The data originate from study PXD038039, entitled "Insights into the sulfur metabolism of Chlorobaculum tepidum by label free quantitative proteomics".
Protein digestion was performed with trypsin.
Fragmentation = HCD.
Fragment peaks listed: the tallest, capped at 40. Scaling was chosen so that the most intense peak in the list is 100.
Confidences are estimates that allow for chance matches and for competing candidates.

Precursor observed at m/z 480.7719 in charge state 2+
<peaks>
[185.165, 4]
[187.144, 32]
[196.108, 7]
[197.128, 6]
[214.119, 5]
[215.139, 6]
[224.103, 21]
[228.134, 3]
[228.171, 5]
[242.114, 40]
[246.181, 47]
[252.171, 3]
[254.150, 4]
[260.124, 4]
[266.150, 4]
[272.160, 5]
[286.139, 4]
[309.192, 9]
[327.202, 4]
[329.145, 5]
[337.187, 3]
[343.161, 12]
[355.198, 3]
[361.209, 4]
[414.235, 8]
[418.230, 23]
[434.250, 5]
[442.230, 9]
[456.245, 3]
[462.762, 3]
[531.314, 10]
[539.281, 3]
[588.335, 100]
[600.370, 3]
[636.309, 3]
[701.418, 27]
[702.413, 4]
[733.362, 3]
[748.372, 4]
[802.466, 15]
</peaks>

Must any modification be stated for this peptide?
No, there is none to report.

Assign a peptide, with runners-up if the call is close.
GTTIGIGDVK
P(correct): 0.99

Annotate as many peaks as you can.
mz,ion
588.335,y6+
246.181,y2+
242.114,b3-H2O+
187.144,internal-TI-CO
701.418,y7+
418.230,y4+
802.466,y8+
343.161,internal-GIGD
531.314,y5+
197.128,internal-TI-H2O
215.139,internal-TI
272.160,internal-TIG
228.171,y2-H2O+
254.150,internal-TIG-H2O
286.139,internal-IGD
361.209,y3+
260.124,b3+
228.134,internal-GIG
355.198,b4-H2O+

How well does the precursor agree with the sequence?
The calculated value is m/z 480.7717, and the resulting error is +0.5 ppm.

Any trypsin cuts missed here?
None.

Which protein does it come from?
Bifunctional enzyme LpxC/FabZ (lpxC/fabZ, Q8KBX0), residues 64 to 73.

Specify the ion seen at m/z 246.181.
The peak at m/z 246.181 comes from y2+, that is, the last 2 residues (VK), charge 1+.